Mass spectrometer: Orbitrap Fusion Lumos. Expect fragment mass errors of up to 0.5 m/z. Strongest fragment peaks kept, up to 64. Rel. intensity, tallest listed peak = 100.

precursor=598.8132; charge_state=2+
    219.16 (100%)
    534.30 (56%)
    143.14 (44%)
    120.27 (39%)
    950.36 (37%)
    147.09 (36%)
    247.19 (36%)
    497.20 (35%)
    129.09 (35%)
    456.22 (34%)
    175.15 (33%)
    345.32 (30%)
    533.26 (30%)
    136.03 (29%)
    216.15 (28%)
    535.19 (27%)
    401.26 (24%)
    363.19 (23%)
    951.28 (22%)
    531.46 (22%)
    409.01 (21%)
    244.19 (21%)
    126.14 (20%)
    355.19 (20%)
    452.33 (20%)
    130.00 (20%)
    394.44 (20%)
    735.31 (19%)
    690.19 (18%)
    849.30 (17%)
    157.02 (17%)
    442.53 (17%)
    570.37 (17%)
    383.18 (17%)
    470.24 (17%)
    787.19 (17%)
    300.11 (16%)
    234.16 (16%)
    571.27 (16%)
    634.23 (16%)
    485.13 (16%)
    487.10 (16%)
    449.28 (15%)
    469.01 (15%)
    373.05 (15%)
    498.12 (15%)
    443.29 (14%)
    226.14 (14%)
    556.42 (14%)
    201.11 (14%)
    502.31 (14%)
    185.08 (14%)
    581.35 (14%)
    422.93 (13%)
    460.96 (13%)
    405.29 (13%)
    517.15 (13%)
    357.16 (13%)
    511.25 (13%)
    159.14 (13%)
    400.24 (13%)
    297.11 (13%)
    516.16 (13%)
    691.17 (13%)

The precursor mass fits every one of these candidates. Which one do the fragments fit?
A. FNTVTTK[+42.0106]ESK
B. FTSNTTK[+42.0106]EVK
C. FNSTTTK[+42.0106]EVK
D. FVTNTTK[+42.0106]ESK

The peptide is FVTNTTK[+42.0106]ESK (D). For the b and y ions, the match counts are 6 for A, 2 for B, 2 for C and 9 for D.

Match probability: 99%
Ion assignments: 129.09 (y1-H2O), 147.09 (y1), 216.15 (y2-H2O), 219.16 (a2), 234.16 (y2), 247.19 (b2), 363.19 (y3), 533.26 (y4), 634.23 (y5), 735.31 (y6), 849.30 (y7), 950.36 (y8), 951.28 (y8 isotope)